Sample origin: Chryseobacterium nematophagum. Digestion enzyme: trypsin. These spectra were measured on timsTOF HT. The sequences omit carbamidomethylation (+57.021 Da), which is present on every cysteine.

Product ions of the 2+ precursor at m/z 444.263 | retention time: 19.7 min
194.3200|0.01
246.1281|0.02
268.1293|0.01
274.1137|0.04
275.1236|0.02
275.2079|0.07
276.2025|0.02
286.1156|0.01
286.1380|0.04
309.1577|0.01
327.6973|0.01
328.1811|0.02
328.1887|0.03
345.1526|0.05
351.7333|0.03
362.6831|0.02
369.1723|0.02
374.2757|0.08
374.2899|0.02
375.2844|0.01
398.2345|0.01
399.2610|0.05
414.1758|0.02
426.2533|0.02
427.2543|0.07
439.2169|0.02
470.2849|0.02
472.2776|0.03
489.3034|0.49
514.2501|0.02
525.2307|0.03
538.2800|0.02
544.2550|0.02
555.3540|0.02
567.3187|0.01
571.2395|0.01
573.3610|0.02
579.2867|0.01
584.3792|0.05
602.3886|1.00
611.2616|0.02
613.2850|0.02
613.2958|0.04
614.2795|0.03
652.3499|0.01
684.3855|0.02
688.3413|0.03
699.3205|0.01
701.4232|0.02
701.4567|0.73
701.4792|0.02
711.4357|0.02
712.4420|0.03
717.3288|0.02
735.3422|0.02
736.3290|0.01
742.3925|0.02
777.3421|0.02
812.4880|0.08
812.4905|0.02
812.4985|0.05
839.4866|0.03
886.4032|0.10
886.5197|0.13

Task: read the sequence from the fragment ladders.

The precursor at m/z 444.263, charge 2+, has a neutral mass of 886.511 Da.

y series, read from the C-terminus, beginning at water plus a proton (19.018):
y2 275.2079: +256.1901 = maybe K + K
y3 374.2757: +99.0678 = V
y4 489.3034: +115.0277 = D
y5 602.3886: +113.0852 = L/I
y6 701.4567: +99.0681 = V
Last y -> MH+ (whole peptide): 186.06 = a gap that may be W, or A + D, or E + G (this step gives no order)

Start at 1.007 (a proton) and follow the b series from the N-terminus:
b 286.1380: +285.1307 = a gap that may be E + R, or V + W (this step gives no order)
b 514.2501: +228.1121 = a gap that may be D + L/I, or E + V, or M + P (this step gives no order)
Whole peptide (MH+, less water) minus the last b ion: 355.26 = an unread stretch

The steps fix <186.06>VLDV<256.1901>, where a mass stands for residues that they leave open. L stands for leucine or isoleucine, which have the same mass.

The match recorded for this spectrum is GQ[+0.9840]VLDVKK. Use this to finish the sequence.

- GQ[+0.9840]: calculated 186.064, observed 186.06
- KK: calculated 256.190, observed 256.1901
Peptide mass: 886.512 Da (calculated).

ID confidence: 0.95
What each peak is:
* 275.2079 = y2
* 374.2757 = y3
* 489.3034 = y4
* 602.3886 = y5
* 701.4567 = y6
* 286.1380 = b3
* 514.2501 = b5
* 472.2776 = y4-NH3
* 584.3792 = y5-H2O
* 812.4880 = y7-H2O
* 268.1293 = b3-H2O
* 328.1887 = internal VLD
* 427.2543 = internal VLDV